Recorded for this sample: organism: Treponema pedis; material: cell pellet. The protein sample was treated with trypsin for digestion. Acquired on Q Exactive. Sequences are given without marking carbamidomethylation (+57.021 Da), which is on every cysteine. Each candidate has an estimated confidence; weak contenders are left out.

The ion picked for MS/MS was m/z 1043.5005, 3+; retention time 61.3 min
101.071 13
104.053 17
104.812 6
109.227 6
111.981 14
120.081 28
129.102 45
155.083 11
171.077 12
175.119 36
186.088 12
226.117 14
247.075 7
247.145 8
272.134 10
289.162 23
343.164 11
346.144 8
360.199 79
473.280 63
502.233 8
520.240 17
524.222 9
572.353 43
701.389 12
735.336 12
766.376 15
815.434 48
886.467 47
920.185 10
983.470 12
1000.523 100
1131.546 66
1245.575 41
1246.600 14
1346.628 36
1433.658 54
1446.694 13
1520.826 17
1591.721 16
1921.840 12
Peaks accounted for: y1 +R (175.119) | y2 +N (289.162) | y3 +A (360.199) | y4 +I (473.280) | y5 +V (572.353) | y6 +E (701.389) | y7 +N (815.434) | y8 +A (886.467) | y9 +N (1000.523) | y10 +M (1131.546) | y12 +TN (1346.628) | y13 +S (1433.658) | y15 +GT (1591.721) | b4 (520.240) | b6 +FV (766.376) | y2-NH3 (272.134) | b4-H2O (502.233) | internal-QG (186.088) | internal-DM (247.075) | internal-FV (247.145) | internal-VDM (346.144) | imm Q (101.071) | imm M (104.053) | imm F (120.081)
Candidate: FDKEFVVDMIQGGAGTSTNMNANEVIANR - almost certain
Modified residues: none
Calculated monoisotopic mass: 3127.4703 Da
Bonds covered: 15 of 28
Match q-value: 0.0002
Source protein: Aspartate ammonia-lyase (aspA, S6A927)
Position in protein: 74-102
Neutral mass: 3127.480 Da